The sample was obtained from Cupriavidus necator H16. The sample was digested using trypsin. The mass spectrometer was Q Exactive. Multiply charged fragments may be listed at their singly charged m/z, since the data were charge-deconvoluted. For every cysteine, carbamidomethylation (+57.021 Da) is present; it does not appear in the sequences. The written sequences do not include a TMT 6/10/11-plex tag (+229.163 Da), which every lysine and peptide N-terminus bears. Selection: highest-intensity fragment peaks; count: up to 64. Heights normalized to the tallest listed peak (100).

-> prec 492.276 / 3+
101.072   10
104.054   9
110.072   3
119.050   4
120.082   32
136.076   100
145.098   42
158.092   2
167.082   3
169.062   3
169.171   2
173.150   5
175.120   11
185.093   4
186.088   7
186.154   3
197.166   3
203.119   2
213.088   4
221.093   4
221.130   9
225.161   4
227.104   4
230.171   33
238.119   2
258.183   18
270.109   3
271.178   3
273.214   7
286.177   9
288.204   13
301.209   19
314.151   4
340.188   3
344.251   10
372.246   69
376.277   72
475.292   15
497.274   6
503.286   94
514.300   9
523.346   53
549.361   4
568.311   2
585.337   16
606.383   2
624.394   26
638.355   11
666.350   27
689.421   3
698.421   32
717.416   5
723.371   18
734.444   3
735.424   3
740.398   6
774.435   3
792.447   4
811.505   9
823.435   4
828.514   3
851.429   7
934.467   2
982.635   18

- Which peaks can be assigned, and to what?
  {"376.277": "y1", "523.346": "y2", "624.394": "y3", "301.209": "b1", "372.246": "b2", "503.286": "b3", "666.350": "b4", "723.371": "b5", "851.429": "b6", "606.383": "y3-H2O", "734.444": "y4-H2O", "735.424": "y4-NH3", "792.447": "y5-NH3", "934.467": "b7-H2O", "273.214": "a1", "344.251": "a2", "475.292": "a3", "638.355": "a4", "823.435": "a6", "158.092": "int GQ-CO", "186.088": "int GQ", "221.093": "int YG", "101.072": "Imm-Q", "104.054": "Imm-M", "120.082": "Imm-F", "136.076": "Imm-Y", "230.171": "tag ion"}

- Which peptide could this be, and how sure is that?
  * AAMYGQTFK	0.99

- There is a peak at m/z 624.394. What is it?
  The annotation at m/z 624.394 is y3, which stands for the last 3 residues (TFK), charge 1+.

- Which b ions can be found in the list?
  b1, b2, b3, b4, b5 and b6.